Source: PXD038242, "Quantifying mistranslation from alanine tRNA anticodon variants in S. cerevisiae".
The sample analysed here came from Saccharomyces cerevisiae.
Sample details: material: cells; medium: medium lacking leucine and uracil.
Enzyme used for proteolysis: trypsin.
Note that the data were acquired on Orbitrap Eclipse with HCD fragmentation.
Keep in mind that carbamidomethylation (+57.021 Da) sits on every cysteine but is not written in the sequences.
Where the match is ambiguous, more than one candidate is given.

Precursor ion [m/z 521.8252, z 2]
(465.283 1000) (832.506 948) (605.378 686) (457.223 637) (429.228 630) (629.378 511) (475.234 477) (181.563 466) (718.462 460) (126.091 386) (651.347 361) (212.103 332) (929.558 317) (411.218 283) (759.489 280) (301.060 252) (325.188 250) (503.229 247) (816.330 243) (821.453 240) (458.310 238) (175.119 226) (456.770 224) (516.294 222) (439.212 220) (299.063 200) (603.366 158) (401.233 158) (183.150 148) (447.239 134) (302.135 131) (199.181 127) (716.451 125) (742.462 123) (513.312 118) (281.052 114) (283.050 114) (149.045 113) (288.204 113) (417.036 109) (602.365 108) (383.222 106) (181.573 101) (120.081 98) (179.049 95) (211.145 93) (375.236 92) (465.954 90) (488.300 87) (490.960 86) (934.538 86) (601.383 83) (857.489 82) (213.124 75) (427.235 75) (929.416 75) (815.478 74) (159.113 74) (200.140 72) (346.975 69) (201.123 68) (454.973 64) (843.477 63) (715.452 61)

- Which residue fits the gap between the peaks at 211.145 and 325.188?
  Gap: 114.043 | Match: asparagine (N) | Residue mass: 114.043

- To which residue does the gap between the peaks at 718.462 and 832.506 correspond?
  Taking the difference yields 114.044, in agreement with asparagine (N), residue mass 114.043.

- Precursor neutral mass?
  The neutral mass is 1041.636 Da, from (m/z − 1.00728) × 2.

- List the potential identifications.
  LPNLFK[+42.0106]LR
Reliability: 0.99
Could also be: none

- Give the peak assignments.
  120.081 [imm. F]; 126.091 [imm. K(ac)-17]; 175.119 [y_1]; 183.150 [a_2]; 211.145 [b_2]; 288.204 [y_2]; 325.188 [b_3]; 456.770 [y_7-17(2+)]; 458.310 [y_3]; 465.283 [y_7(2+)]; 513.312 [parent-17(2+)]; 605.378 [y_4]; 718.462 [y_5]; 815.478 [y_6-17]; 832.506 [y_6]; 929.558 [y_7]

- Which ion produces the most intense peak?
  The signal at m/z 465.283 corresponds to y_7(2+), namely the last 7 residues (PNLFKLR), charge 2+.